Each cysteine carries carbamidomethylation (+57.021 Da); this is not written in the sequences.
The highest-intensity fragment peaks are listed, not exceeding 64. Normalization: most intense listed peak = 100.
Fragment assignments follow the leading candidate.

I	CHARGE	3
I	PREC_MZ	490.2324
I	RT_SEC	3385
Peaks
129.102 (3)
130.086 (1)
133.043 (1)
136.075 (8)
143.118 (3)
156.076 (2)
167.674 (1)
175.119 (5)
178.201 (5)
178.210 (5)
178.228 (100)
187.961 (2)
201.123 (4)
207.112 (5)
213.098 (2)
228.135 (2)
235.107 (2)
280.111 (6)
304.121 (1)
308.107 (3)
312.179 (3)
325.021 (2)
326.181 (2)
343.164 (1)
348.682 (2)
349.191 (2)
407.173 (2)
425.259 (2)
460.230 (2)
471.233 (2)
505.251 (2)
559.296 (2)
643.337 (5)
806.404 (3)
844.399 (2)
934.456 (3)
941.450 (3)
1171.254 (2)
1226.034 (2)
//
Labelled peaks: 175.119 y1 +R, 312.179 y2 +H, 425.259 y3 +I, 643.337 y5 +SM, 806.404 y6 +Y, 934.456 y7 +Q, 308.107 b2 +CF, 407.173 b3 +V, 133.043 a1, 280.111 a2, 136.075 Imm-Y
Ranking:
- CFVQQYSMIHR (0.99)
Formula: C64H97N19O17S2
Theoretical neutral mass: 1467.6751 Da
Bond coverage: 8 of 10
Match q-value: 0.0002
Measured neutral mass: 1467.675 Da
Order not fixed by the main ion series: C1-F2, S7-M8

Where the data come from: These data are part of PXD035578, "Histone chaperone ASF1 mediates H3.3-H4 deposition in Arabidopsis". The sample comes from Arabidopsis thaliana. Recorded for this sample: strain: Col-0; method: IP-MS, 140 min gradient, Orbitrap. The proteins underwent trypsin digestion. These are HCD spectra.